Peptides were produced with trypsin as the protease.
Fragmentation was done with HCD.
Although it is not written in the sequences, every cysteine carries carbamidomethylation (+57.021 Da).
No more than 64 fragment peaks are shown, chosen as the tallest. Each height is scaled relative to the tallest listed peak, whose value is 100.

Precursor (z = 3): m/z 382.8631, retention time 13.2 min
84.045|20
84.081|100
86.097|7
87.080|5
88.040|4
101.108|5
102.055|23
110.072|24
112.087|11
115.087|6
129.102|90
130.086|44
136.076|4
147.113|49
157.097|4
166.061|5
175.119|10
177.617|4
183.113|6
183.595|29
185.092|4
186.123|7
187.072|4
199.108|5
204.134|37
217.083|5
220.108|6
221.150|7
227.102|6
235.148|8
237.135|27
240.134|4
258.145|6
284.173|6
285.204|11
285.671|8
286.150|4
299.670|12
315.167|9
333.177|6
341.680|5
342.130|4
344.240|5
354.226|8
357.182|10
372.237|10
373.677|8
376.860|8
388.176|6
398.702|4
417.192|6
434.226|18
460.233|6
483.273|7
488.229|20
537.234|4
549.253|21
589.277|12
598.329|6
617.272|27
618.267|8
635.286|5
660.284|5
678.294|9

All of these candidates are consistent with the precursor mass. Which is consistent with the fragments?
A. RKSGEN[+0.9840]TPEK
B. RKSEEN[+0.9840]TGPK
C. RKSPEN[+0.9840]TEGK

C
Matched b and y ion counts: 5 for A, 4 for B and 13 for C.

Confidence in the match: confident, 99%
Ions assigned: immonium K-NH3 = 84.081 | y1-H2O = 129.102 | y1 = 147.113 | y1-NH3 = 130.086 | y2 = 204.134 | immonium E = 102.055 | y5 = 549.253 | immonium E-H2O = 84.045 | y4 = 434.226 | b5 2+ = 299.670 | immonium R-NH3 = 112.087 | b2 = 285.204 | b3 = 372.237 | b6 2+ = 357.182 | y6 = 678.294 | y3-H2O = 315.167 | b4 2+ = 235.148 | b3-H2O = 354.226 | parent-H2O 3+ = 376.860 | y2-H2O = 186.123 | b5 = 598.329 | y7 2+ = 388.176 | y3 = 333.177 | a3 = 344.240 | immonium K = 101.108 | y6-H2O = 660.284 | b7-H2O 2+ = 398.702 | internal PEN[+0.9840] = 342.130 | b3-H2O 2+ = 177.617